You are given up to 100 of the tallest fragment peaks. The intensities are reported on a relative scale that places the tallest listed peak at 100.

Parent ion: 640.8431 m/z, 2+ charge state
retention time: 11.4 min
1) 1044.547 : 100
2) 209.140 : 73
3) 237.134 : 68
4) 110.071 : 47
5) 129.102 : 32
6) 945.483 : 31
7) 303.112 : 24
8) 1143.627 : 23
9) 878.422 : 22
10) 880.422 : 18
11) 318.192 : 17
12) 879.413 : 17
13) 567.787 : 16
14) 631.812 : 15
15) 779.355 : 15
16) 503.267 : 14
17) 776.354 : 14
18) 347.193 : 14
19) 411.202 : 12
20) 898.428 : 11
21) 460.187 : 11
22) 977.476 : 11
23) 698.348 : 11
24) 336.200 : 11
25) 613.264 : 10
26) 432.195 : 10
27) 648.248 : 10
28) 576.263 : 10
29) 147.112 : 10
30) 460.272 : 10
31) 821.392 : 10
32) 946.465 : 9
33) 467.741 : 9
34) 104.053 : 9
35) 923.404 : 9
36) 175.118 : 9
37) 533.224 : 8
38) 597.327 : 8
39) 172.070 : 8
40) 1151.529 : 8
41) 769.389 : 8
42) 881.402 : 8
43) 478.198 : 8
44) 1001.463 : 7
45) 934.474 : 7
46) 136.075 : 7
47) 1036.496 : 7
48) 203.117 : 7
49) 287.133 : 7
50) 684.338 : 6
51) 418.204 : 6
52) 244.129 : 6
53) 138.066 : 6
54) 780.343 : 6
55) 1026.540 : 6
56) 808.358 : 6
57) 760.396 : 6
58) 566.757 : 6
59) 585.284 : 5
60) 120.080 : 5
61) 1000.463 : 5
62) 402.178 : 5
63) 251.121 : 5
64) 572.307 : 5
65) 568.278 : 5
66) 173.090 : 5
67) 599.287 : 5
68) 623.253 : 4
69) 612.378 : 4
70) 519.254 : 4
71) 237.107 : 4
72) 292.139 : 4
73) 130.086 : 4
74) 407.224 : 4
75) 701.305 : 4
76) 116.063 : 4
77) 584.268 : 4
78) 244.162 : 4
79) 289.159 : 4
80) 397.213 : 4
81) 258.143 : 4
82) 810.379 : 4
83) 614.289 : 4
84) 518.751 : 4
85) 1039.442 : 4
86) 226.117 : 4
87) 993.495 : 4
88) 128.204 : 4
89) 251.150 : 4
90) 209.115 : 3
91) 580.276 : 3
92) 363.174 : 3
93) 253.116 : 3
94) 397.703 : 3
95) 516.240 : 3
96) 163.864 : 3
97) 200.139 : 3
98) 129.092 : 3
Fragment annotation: 110.071 [Imm-H], 129.102 [y1-18], 130.086 [y1-17], 136.075 [Imm-Y], 147.112 [y1], 209.140 [a2], 237.134 [b2], 251.150 [int HL], 258.143 [y2-18], 318.192 [b3-18], 336.200 [b3], 347.193 [y3], 411.202 [b7^2], 460.272 [y4], 467.741 [b8^2], 503.267 [b9^2], 567.787 [b10^2], 572.307 [y10^2], 597.327 [y5], 684.338 [b6], 760.396 [y6], 821.392 [b7], 934.474 [b8], 945.483 [y8], 1026.540 [y9-18], 1044.547 [y9], 1143.627 [y10]
Peptide: HVVGQYHLAEK [99%]
Mods: none; Molecular formula: C58H89N17O16; Mass error: +3.4 ppm; Cleavages seen: 9 of 10; From protein: L-glutamate gamma-semialdehyde dehydrogenase (Celly_0635, F0RB68); Organism: Cellulophaga lytica; Neutral mass: 1279.672 Da; Order taken from the database: G4-Q5

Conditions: The study covers Cellulophaga lytica and Pseudosulfitobacter pseudonitzschiae. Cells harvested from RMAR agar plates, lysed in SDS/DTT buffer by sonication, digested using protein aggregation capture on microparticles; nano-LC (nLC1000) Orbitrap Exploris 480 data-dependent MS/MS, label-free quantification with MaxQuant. Experimental condition: material: cells from agar colonies; medium: RMAR agar (1.2% agar). enzyme=trypsin. For these measurements the instrument was Orbitrap Exploris 480 and fragmentation was done by HCD.